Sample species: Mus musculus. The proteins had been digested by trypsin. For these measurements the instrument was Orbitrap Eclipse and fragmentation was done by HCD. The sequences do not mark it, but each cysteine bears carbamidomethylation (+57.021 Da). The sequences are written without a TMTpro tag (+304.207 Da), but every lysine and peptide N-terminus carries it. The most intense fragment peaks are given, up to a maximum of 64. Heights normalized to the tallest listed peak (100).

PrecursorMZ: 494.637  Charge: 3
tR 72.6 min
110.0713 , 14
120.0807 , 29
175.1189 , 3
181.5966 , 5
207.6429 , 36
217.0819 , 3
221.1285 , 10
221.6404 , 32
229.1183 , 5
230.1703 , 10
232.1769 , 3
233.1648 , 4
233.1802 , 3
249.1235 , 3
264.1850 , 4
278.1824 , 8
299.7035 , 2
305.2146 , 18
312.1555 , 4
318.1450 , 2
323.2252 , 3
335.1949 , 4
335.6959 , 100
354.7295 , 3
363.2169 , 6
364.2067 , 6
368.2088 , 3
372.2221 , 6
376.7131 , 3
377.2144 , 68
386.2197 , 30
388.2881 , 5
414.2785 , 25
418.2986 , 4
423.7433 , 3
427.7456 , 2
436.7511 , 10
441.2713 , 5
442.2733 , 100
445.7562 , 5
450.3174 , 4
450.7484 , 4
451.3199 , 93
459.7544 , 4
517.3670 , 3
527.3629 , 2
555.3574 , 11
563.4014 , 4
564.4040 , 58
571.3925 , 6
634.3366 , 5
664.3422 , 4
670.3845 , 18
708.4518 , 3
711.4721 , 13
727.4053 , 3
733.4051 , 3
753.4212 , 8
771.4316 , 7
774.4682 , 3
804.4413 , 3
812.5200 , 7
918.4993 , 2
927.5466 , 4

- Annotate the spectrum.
  - y1, 451.3199
- y2, 564.4040
- y3, 711.4721
- y4, 812.5200
- y5, 927.5466
- b1, 442.2733
- b1(2+), 221.6404
- b2, 555.3574
- b2(2+), 278.1824
- b3, 670.3845
- b3(2+), 335.6959
- b4, 771.4316
- b4(2+), 386.2197
- b5, 918.4993
- b5(2+), 459.7544
- b4-H2O, 753.4212
- b4-H2O(2+), 377.2144
- b5-H2O(2+), 450.7484
- a1, 414.2785
- a2, 527.3629
- int. DT, 217.0819
- int. TF-CO, 221.1285
- int. LD, 229.1183
- int. TF, 249.1235
- H immonium, 110.0713
- F immonium, 120.0807
- intact tag, 305.2146

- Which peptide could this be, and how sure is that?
  * HLDTFLK: 99%

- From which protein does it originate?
  Thiopurine S-methyltransferase (Tpmt, O55060), residues 47 to 53.